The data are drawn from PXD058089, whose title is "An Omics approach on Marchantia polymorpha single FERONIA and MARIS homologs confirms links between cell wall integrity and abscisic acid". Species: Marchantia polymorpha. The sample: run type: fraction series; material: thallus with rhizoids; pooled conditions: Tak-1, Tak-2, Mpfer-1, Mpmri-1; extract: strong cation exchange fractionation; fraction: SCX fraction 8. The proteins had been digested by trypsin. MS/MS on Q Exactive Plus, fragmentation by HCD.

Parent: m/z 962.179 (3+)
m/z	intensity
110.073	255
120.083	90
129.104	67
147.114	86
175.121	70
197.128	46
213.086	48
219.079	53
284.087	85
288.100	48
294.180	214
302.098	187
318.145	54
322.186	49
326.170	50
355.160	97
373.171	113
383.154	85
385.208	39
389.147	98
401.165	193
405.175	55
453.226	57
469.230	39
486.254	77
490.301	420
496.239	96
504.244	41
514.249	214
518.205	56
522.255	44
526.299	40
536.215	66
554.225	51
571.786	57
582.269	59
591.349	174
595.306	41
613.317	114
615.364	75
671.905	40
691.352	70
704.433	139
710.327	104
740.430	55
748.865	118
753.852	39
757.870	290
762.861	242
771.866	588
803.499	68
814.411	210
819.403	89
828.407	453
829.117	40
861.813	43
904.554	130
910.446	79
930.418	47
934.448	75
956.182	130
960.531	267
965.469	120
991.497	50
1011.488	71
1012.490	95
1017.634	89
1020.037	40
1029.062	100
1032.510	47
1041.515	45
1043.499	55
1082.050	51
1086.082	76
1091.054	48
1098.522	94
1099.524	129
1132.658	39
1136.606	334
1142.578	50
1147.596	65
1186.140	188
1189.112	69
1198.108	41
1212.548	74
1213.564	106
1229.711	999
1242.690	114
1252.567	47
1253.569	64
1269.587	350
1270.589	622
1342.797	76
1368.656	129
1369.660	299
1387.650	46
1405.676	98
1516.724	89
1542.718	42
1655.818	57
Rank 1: EGDVLVTNHPAAGGSHLPDITVITPVFK
Probability: 99%
Modifications: none
Theoretical neutral mass: 2883.5131 Da
Share of listed intensity explained: 64%
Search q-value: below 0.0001
Protein's organism: Marchantia polymorpha
Precursor neutral mass: 2883.515 Da
Peak annotations: 147.114 is y1, 294.180 is y2, 197.128 is y3++, 490.301 is y4, 591.349 is y5, 704.433 is y6, 803.499 is y7, 904.554 is y8, 1017.634 is y9, 1132.658 is y10, 1229.711 is y11, 615.364 is y11++, 1342.797 is y12, 671.905 is y12++, 740.430 is y13++, 960.531 is y19++, 1029.062 is y20++, 1086.082 is y21++, 1136.606 is y22++, 1186.140 is y23++, 1242.690 is y24++, 861.813 is y25+++, 302.098 is b3, 401.165 is b4, 514.249 is b5, 613.317 is b6, 828.407 is b8, 965.469 is b9, 1405.676 is b15, 1542.718 is b16, 771.866 is b16++, 1655.818 is b17, 934.448 is b19++, 1041.515 is b21++, 1091.054 is b22++, 1147.596 is b23++, 1198.108 is b24++, 284.087 is b3-H2O, 383.154 is b4-H2O, 496.239 is b5-H2O, 595.306 is b6-H2O, 1387.650 is b15-H2O, 762.861 is b16-H2O++, 819.403 is b17-H2O++, 1032.510 is b21-H2O++, 1082.050 is b22-H2O++, 1189.112 is b24-H2O++, 373.171 is a4, 486.254 is a5, 956.182 is precursor-H2O+++, 213.086 is PD internal, 326.170 is LPD internal, 385.208 is GDVL internal, 110.073 is H immonium, 120.083 is F immonium
Probable second peptide in the scan: MSSTFVGNSTSIQEMFR (2+, m/z 961.44): 219.079 is b2, 322.186 is y2, 453.226 is y3, 554.225 is b5, 582.269 is y4, 710.327 is y5, 910.446 is y7, 1011.488 is y8, 1098.522 is y9, 1212.548 is b12, 1269.587 is y11, 1368.656 is y12